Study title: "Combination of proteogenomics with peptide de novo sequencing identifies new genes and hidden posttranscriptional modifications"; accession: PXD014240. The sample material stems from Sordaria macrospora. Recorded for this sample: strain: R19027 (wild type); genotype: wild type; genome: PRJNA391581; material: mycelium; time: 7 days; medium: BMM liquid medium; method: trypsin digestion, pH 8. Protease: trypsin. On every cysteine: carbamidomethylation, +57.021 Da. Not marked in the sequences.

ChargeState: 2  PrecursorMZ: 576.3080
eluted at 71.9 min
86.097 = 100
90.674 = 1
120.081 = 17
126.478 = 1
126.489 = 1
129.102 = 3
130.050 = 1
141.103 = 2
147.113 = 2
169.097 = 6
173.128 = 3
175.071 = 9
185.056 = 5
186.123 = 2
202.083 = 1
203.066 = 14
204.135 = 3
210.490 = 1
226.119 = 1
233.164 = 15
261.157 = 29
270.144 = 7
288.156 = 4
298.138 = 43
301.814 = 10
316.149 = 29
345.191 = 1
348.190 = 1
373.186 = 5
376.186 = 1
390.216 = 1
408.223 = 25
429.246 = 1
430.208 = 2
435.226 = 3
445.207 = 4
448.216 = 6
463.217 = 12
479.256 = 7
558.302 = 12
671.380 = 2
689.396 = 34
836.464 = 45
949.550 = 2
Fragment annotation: 147.11 (y(1) +K) | 204.14 (y(2) +G) | 261.16 (y(3) +G) | 408.22 (y(4) +F) | 479.26 (y(5) +A) | 689.40 (y(7) +IP) | 836.46 (y(8) +F) | 949.55 (y(9) +I) | 203.07 (b(2) +DS) | 316.15 (b(3) +I) | 463.22 (b(4) +F) | 129.10 (y(1)-H2O) | 186.12 (y(2)-H2O) | 390.22 (y(4)-H2O) | 185.06 (b(2)-H2O) | 298.14 (b(3)-H2O) | 445.21 (b(4)-H2O) | 175.07 (a(2)) | 288.16 (a(3)) | 141.10 (internal-PA-CO) | 169.10 (internal-PA) | 348.19 (internal-SIF) | 373.19 (internal-PAFG) | 429.25 (internal-FIPA) | 430.21 (internal-PAFGG) | 86.10 (imm. L/I) | 120.08 (imm. F)
Candidate: DSIFIPAFGGK
Conf.: firm, 99%
Mods: none; Chemical formula: C55H82N12O15; Calculated mass: 1150.6023 Da; Precursor error: -0.7 ppm; Backbone bonds with an ion: 8 of 10; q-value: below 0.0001; Order not fixed by the main ion series: D1-S2, I5-P6